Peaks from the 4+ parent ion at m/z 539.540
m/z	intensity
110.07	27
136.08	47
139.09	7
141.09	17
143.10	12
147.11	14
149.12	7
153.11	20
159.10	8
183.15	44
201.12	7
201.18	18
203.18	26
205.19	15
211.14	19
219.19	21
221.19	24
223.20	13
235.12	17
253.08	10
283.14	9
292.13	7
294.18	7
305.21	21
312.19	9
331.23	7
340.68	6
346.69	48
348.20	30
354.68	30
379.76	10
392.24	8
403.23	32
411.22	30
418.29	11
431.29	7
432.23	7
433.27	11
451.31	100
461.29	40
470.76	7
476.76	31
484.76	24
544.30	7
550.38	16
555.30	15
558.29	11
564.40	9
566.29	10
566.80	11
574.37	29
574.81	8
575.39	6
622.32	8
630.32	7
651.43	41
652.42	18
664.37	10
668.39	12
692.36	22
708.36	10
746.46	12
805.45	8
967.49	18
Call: [iTRAQ8plex]-SYHIFYQIM[Oxidation]SNK[iTRAQ8plex]
Confidence: very strong, 99%
Formula: C85[13C]14H151N23[15N]2O26S
Bonds covered: 8 of 11
Observed mass: 2154.131 Da
Order not shown by the fragments: I8-N11
Fragment matches: y1 = 451.31 | b1 = 392.24 | b2 = 555.30 | b3 = 692.36 | b3++ = 346.69 | b4 = 805.45 | b4++ = 403.23 | b5++ = 476.76 | b6++ = 558.29 | b7++ = 622.32 | a3 = 664.37 | imm(H) = 110.07 | imm(Y) = 136.08

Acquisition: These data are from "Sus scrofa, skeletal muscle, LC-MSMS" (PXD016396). Material from Sus scrofa domesticus was analysed. Conditions of this sample: run type: fraction series; strain: Duroc x Landrace x Large White crossbred; material: longissimus dorsi skeletal muscle; multiplexed diets: control (1.31% lysine), lysine deficiency (0.83% lysine), lysine rescue, pooled reference; fraction: 12. Cleaved with trypsin. Peptides were fragmented with HCD and the spectra were recorded on Orbitrap Fusion.